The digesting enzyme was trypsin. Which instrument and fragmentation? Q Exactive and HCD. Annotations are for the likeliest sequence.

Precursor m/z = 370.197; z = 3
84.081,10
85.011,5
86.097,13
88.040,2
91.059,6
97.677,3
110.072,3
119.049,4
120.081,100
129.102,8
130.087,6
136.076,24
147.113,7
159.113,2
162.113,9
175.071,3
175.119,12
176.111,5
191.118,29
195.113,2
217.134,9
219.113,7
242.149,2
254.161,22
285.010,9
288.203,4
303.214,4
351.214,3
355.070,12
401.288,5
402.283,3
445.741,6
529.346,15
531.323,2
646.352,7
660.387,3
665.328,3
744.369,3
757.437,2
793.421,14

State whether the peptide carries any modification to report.
No, none.

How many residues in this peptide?
9 residues long.

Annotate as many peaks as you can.
mz,ion
147.113,y1 +K
531.323,y4 +RVE
646.352,y5 +D
793.421,y6 +F
445.741,y7++ +P
219.113,b2 +FA
129.102,y1-H2O
130.087,y1-NH3
191.118,a2
744.369,internal PFDRVE
84.081,immonium K-NH3
88.040,immonium D
120.081,immonium F

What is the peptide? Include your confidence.
#1 FAPFDRVEK 99%